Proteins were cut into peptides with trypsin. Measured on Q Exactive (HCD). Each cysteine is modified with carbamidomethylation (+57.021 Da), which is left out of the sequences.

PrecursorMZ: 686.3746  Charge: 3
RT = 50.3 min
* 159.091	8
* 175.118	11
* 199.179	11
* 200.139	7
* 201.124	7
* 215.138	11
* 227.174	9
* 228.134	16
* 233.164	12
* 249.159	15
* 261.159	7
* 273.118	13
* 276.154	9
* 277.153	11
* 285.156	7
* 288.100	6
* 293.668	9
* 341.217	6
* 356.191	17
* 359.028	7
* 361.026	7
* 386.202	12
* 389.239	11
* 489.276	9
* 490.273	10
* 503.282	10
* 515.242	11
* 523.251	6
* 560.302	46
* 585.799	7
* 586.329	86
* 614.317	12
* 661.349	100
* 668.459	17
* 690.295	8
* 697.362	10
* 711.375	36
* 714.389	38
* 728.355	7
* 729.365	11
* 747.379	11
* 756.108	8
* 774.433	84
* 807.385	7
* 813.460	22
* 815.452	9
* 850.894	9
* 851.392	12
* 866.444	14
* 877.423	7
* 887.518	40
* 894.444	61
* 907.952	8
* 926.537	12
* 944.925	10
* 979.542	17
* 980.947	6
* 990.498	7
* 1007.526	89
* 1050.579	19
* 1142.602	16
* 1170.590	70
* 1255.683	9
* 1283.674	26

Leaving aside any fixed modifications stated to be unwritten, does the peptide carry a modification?
No, there is none to report.

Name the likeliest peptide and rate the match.
1. NFERLSFLYLITGNLEK - 99%

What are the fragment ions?
  199.179 internal LI-CO
  200.139 internal NL-CO
  201.124 internal LS
  215.138 internal IT
  227.174 internal LI
  228.134 internal NL
  233.164 internal FL-CO
  249.159 internal LY-CO
  261.159 internal FL
  273.118 internal TGN
  276.154 y2
  277.153 internal LY
  285.156 internal GNL
  386.202 internal ITGN
  389.239 y3
  503.282 y4
  560.302 y5
  585.799 b9^2+
  661.349 y6
  729.365 b6-H2O
  747.379 b6
  774.433 y7
  866.444 a7
  877.423 b7-NH3
  887.518 y8
  894.444 b7
  990.498 b8-NH3
  1007.526 b8
  1050.579 y9
  1142.602 a9
  1170.590 b9
  1255.683 a10
  1283.674 b10